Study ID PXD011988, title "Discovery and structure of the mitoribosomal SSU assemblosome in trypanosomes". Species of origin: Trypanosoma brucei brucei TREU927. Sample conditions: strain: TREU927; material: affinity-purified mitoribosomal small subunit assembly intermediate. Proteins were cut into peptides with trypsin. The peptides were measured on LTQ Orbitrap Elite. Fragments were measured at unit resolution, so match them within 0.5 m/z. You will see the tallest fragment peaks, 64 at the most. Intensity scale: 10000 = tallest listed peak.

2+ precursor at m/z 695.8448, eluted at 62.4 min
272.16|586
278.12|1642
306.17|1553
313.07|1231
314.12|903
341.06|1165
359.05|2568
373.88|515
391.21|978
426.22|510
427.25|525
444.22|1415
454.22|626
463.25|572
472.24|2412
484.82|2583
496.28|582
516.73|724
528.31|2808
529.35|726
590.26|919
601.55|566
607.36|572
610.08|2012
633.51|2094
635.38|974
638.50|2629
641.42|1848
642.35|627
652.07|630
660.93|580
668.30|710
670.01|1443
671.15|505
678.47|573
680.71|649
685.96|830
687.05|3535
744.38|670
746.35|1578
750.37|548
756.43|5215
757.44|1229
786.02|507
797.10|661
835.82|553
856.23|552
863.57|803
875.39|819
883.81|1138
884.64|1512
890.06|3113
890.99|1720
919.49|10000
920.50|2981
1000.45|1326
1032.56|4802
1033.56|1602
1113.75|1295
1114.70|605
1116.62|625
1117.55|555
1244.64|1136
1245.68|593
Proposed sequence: N(deam)GWLYDLHLMK
Confidence in the match: very high, 98%
Modified residues: deamidation on N1
Calculated mass: 1389.6751 Da
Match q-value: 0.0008
Species: Trypanosoma brucei
Observed mass: 1389.675 Da
Peak annotations:
272.16|586 unassigned
278.12|1642 y2
306.17|1553 unassigned
313.07|1231 unassigned
314.12|903 unassigned
341.06|1165 b3-H2O
359.05|2568 b3
373.88|515 unassigned
391.21|978 y3
426.22|510 unassigned
427.25|525 unassigned
444.22|1415 a4
454.22|626 b4-H2O
463.25|572 unassigned
472.24|2412 b4
484.82|2583 unassigned
496.28|582 unassigned
516.73|724 y8²⁺
528.31|2808 y4
529.35|726 y4+i
590.26|919 unassigned
601.55|566 unassigned
607.36|572 a5
610.08|2012 y9²⁺
633.51|2094 unassigned
635.38|974 b5
638.50|2629 y10²⁺
641.42|1848 y5
642.35|627 y5+i
652.07|630 unassigned
660.93|580 unassigned
668.30|710 unassigned
670.01|1443 unassigned
671.15|505 unassigned
678.47|573 unassigned
680.71|649 unassigned
685.96|830 unassigned
687.05|3535 p-H2O²⁺
744.38|670 unassigned
746.35|1578 unassigned
750.37|548 b6
756.43|5215 y6
757.44|1229 y6+i
786.02|507 unassigned
797.10|661 unassigned
835.82|553 unassigned
856.23|552 unassigned
863.57|803 unassigned
875.39|819 unassigned
883.81|1138 unassigned
884.64|1512 unassigned
890.06|3113 unassigned
890.99|1720 unassigned
919.49|10000 y7
920.50|2981 y7+i
1000.45|1326 b8
1032.56|4802 y8
1033.56|1602 y8+i
1113.75|1295 unassigned
1114.70|605 unassigned
1116.62|625 unassigned
1117.55|555 unassigned
1244.64|1136 b10
1245.68|593 b10+i